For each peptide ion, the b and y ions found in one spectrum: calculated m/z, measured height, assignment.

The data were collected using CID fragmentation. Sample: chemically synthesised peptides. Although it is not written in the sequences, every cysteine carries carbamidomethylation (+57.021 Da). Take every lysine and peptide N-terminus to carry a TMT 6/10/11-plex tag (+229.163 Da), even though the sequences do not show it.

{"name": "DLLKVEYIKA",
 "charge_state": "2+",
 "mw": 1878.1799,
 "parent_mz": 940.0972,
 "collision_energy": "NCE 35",
 "mz_values": [1534.997, 1432.882, 1421.913, 1319.797, 1308.829, 1156.734, 1027.692, 951.571, 928.623, 895.573, 852.503, 768.002, 723.460, 716.944, 711.460, 660.402, 654.918, 578.871, 571.365, 560.397, 458.281, 447.313, 345.197],
 "intensity_values": [5, 13, 4, 10, 10, 19, 11, 12, 10, 66, 21, 100, 23, 4, 5, 5, 7, 4, 5, 6, 5, 12, 8],
 "label": ["y9", "b8", "y8", "b7", "y7", "b6", "b5", "y6", "b4", "b9++", "y5", "y9++", "y4", "b8++", "y8++", "b7++", "y7++", "b6++", "b3", "y3", "b2", "y2", "b1"]}

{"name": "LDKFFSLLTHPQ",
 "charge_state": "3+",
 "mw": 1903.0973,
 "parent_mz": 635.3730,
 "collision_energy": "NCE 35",
 "mz_values": [1523.924, 1422.876, 1109.676, 942.504, 879.521, 830.995, 815.539, 795.436, 781.432, 762.466, 723.919, 711.942, 708.404, 655.400, 598.858, 595.320, 555.342, 545.290, 482.236, 471.756, 458.281, 408.273, 398.222, 381.188, 343.254, 244.129],
 "intensity_values": [4, 3, 1, 2, 3, 100, 3, 7, 7, 97, 20, 60, 2, 22, 37, 8, 11, 14, 5, 4, 18, 4, 1, 3, 9, 57],
 "label": ["b9", "b8", "b5", "y8", "b11++", "b10++", "b3", "y7", "y11++", "b9++", "y10++", "b8++", "y6", "b7++", "b6++", "y5", "b5++", "y9++", "y4", "y8++", "b2", "b3++", "y7++", "y3", "b1", "y2"]}

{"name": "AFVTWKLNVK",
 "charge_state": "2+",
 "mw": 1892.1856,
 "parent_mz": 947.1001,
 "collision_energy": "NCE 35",
 "mz_values": [1592.993, 1517.924, 1445.924, 1418.856, 1346.856, 1304.813, 1245.808, 1191.729, 1059.729, 834.471, 797.000, 759.466, 723.466, 709.932, 702.471, 673.932, 652.910, 648.392, 623.408, 596.368, 589.387, 547.344, 530.368, 475.344, 448.276, 376.276, 301.207],
 "intensity_values": [26, 40, 14, 26, 58, 29, 37, 38, 34, 29, 30, 30, 15, 30, 38, 22, 7, 40, 13, 6, 35, 39, 5, 22, 33, 100, 10],
 "label": ["y9", "b9", "y8", "b8", "y7", "b7", "y6", "b6", "y5", "b5", "y9++", "b9++", "y8++", "b8++", "y4", "y7++", "b7++", "b4", "y6++", "b6++", "y3", "b3", "y5++", "y2", "b2", "y1", "b1"]}

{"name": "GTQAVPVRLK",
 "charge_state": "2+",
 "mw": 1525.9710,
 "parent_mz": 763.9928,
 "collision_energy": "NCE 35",
 "mz_values": [1240.794, 1151.710, 1139.746, 1038.626, 1011.688, 940.651, 882.525, 841.582, 783.456, 744.529, 686.403, 645.461, 620.901, 587.335, 576.359, 570.377, 519.817, 516.298, 506.347, 489.360, 470.829, 421.295, 388.239, 376.276, 287.192],
 "intensity_values": [6, 22, 10, 7, 20, 17, 6, 90, 3, 9, 100, 6, 5, 66, 7, 5, 18, 19, 3, 14, 2, 2, 8, 42, 5],
 "label": ["y9", "b9", "y8", "b8", "y7", "y6", "b7", "y5", "b6", "y4", "b5", "y3", "y9++", "b4", "b9++", "y8++", "b8++", "b3", "y7++", "y2", "y6++", "y5++", "b2", "y1", "b1"]}